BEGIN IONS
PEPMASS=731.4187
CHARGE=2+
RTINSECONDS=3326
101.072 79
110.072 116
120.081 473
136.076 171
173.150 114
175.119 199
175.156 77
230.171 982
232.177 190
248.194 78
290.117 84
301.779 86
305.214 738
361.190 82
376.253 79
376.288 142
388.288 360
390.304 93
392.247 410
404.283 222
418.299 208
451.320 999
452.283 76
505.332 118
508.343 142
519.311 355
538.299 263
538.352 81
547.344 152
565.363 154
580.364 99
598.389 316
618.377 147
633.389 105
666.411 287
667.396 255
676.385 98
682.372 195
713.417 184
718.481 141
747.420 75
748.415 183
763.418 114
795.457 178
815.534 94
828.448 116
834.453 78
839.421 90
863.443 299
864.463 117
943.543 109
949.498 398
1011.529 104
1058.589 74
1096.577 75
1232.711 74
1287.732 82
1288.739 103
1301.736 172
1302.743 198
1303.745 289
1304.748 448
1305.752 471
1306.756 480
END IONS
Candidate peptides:
  (+304.21)-VDYLSEK(+304.21) - fair, 65%
  (+304.21)-VDYISEK(+304.21) - speculative, 25%
The I/L forms fit the peaks equally well.
Observed mass: 1460.823 Da
Peak assignments (best match): 136.076 (imm(Y)), 305.214 (intact tag), 376.288 (a1), 404.283 (b1), 451.320 (y1), 519.311 (b2), 580.364 (y2), 667.396 (y3), 682.372 (b3), 795.457 (b4), 943.543 (y5), 1011.529 (b6)

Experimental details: The biological source of the sample is Arabidopsis thaliana. Experimental condition: material: seedlings; medium: MS solid medium. Digest: trypsin. Fragmentation by HCD; spectra measured on Q Exactive HF.